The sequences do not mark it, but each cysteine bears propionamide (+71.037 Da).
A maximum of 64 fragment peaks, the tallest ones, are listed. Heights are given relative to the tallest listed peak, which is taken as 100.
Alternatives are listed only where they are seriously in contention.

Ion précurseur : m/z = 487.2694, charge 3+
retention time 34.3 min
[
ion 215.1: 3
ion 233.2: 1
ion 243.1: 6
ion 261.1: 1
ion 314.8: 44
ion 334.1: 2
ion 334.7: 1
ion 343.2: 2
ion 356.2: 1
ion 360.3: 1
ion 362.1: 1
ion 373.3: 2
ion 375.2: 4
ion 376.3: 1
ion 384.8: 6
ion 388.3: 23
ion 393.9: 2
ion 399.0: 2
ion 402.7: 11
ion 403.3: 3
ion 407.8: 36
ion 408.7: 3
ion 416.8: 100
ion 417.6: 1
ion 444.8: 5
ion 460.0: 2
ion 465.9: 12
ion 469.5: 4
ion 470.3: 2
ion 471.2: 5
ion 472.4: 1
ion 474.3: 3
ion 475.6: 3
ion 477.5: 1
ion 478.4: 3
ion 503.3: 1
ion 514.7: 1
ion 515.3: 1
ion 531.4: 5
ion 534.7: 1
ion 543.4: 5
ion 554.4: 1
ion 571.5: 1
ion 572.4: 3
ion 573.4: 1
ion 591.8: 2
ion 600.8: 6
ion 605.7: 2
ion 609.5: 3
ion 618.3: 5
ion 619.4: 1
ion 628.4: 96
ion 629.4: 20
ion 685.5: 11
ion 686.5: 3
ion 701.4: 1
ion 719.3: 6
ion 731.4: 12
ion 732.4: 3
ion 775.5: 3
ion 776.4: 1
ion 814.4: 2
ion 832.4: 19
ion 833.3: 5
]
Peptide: NKDITLM(+15.99)PGVSIR
Confidence in the match: secure
Modifications: oxidation on M7; Elemental formula: C62H110N18O20S; Calculated monoisotopic mass: 1458.7864 Da; Matched intensity: 77%; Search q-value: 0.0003; Order not shown by the fragments: N1-K2, D3-I4, S11-R13
Fragment ions:
[
ion 215.1: 3 "a2"
ion 233.2: 1 "?"
ion 243.1: 6 "b2"
ion 261.1: 1 "?"
ion 314.8: 44 "y6^2"
ion 334.1: 2 "?"
ion 334.7: 1 "?"
ion 343.2: 2 "?"
ion 356.2: 1 "?"
ion 360.3: 1 "?"
ion 362.1: 1 "?"
ion 373.3: 2 "?"
ion 375.2: 4 "y3"
ion 376.3: 1 "y3 M+1"
ion 384.8: 6 "?"
ion 388.3: 23 "y7^2"
ion 393.9: 2 "?"
ion 399.0: 2 "?"
ion 402.7: 11 "?"
ion 403.3: 3 "?"
ion 407.8: 36 "b7-H2O^2"
ion 408.7: 3 "?"
ion 416.8: 100 "b7^2"
ion 417.6: 1 "?"
ion 444.8: 5 "y8^2"
ion 460.0: 2 "?"
ion 465.9: 12 "?"
ion 469.5: 4 "?"
ion 470.3: 2 "?"
ion 471.2: 5 "b4"
ion 472.4: 1 "?"
ion 474.3: 3 "y4"
ion 475.6: 3 "?"
ion 477.5: 1 "?"
ion 478.4: 3 "?"
ion 503.3: 1 "?"
ion 514.7: 1 "?"
ion 515.3: 1 "?"
ion 531.4: 5 "y5"
ion 534.7: 1 "?"
ion 543.4: 5 "?"
ion 554.4: 1 "?"
ion 571.5: 1 "?"
ion 572.4: 3 "b5"
ion 573.4: 1 "b5 M+1"
ion 591.8: 2 "?"
ion 600.8: 6 "?"
ion 605.7: 2 "?"
ion 609.5: 3 "y11^2"
ion 618.3: 5 "?"
ion 619.4: 1 "?"
ion 628.4: 96 "y6"
ion 629.4: 20 "y6 M+1"
ion 685.5: 11 "b6"
ion 686.5: 3 "b6 M+1"
ion 701.4: 1 "?"
ion 719.3: 6 "?"
ion 731.4: 12 "?"
ion 732.4: 3 "?"
ion 775.5: 3 "y7"
ion 776.4: 1 "y7 M+1"
ion 814.4: 2 "b7-H2O"
ion 832.4: 19 "b7"
ion 833.3: 5 "b7 M+1"
]

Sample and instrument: The protease here was trypsin. The measurements used LTQ Orbitrap Velos as the mass spectrometer and CID for fragmentation. MS2 resolution: low (0.5 m/z tolerance).